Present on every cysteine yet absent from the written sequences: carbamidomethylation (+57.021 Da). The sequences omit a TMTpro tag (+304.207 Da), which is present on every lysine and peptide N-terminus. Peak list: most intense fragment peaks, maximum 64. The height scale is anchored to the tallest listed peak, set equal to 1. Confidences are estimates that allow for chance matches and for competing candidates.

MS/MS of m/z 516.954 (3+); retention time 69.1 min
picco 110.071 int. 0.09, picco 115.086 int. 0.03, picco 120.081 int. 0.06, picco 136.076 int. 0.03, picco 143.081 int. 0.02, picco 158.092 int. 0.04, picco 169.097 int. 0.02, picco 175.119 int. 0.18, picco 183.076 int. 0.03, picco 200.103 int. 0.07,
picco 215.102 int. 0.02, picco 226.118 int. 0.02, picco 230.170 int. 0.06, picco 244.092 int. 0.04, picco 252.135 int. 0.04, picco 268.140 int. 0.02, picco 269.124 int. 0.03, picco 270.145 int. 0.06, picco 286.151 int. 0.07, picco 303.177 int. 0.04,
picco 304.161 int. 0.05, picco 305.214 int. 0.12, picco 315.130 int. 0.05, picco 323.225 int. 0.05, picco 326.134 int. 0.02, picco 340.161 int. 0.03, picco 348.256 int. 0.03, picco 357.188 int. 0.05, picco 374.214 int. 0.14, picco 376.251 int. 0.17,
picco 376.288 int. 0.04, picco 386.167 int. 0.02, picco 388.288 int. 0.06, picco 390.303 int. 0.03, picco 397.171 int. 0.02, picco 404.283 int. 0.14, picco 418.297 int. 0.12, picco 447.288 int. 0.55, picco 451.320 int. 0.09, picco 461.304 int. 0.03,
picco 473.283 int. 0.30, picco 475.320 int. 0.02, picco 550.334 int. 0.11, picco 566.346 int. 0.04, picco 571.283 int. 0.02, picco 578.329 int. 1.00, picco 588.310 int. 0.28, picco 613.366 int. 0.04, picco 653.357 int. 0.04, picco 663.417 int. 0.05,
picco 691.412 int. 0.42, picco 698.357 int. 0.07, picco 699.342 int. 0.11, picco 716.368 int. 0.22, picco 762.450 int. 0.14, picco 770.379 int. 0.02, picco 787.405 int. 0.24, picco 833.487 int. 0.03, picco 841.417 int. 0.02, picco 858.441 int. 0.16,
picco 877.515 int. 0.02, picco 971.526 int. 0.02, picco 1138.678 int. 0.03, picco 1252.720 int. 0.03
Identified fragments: 578.329 = b(3), 447.288 = b(2), 691.412 = b(4), 473.283 = y(4), 588.310 = y(5), 787.405 = y(7), 716.368 = y(6), 175.119 = y(1), 376.251 = b(1), 858.441 = y(8), 762.450 = b(5), 374.214 = y(3), 305.214 = intact tag, 699.342 = y(6)-NH3, 550.334 = a(3), 698.357 = y(6)-H2O, 200.103 = internal AQ, 286.151 = y(2)-NH3, 663.417 = a(4), 315.130 = internal AQD, 357.188 = y(3)-NH3, 303.177 = y(2), 244.092 = internal QD, 158.092 = y(1)-NH3, 348.256 = a(1), 833.487 = b(6), 115.086 = internal AA-CO, 386.167 = internal AAQD, 770.379 = y(7)-NH3, 971.526 = y(9), 143.081 = internal AA, 571.283 = y(5)-NH3, 841.417 = y(8)-NH3, 215.102 = internal DV
Leading candidate: AAMLAAQDVAQR
Estimated confidence: 99%
Bond coverage: 11 of 11
From protein: Small ribosomal subunit protein uS11 (Rps14, P62264)
Species: Mus musculus
Precursor neutral mass: 1547.840 Da
Cleavage: one end was not made by the enzyme

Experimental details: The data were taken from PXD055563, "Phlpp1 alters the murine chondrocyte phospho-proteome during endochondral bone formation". The sample comes from Mus musculus. enzyme=trypsin. These spectra were measured on Orbitrap Fusion Lumos.